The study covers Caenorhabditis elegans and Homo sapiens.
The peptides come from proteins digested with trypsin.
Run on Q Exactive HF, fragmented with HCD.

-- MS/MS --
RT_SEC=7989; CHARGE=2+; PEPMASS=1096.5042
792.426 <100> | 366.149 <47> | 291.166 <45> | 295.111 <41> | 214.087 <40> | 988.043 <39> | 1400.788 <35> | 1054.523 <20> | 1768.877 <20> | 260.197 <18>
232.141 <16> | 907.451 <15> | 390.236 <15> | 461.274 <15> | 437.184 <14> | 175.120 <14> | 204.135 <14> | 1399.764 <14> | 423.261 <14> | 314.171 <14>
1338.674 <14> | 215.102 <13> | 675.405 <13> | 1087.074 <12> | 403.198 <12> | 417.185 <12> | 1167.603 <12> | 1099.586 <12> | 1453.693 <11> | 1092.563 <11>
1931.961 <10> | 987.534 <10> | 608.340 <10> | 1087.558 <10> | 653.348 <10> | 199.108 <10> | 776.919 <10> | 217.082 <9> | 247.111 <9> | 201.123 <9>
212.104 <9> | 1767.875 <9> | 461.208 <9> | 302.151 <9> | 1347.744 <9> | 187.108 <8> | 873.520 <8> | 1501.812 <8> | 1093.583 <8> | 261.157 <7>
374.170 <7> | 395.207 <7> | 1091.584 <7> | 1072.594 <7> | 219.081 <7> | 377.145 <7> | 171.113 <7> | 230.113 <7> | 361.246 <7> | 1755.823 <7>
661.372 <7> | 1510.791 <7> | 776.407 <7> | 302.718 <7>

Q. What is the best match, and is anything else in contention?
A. FM(ox)AASSQDGNLFDPSFAVSGK
Estimated confidence: secure, 99%

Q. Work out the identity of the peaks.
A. internal AV at 171.113, y_2-NH3 at 187.108, y_2 at 204.135, internal AAS-H2O at 212.104, internal M(ox)A at 219.081, internal AAS at 230.113, y_3 at 291.166, b_2 at 295.111, b_3-CH4SO at 302.151, b_3 at 366.149, internal ASSQ at 374.170, y_4 at 390.236, internal PSFA at 403.198, b_4 at 437.184, y_5 at 461.274, y_6 at 608.340, y_8 at 792.426, y_9 at 907.451, y_10 at 1054.523, y_11 at 1167.603, y_13 at 1338.674, y_14 at 1453.693, y_17 at 1755.823

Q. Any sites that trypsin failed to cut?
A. There are none.

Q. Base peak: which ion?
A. The ion observed at m/z 792.426 is y_8. It represents the last 8 residues (PSFAVSGK), charge 1+.

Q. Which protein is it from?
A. Uncharacterized helicase C28H8.3 (C28H8.3, Q09475, Caenorhabditis elegans), residues 1569 to 1589.

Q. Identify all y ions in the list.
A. y2, y3, y4, y5, y6, y8, y9, y10, y11, y13, y14 and y17.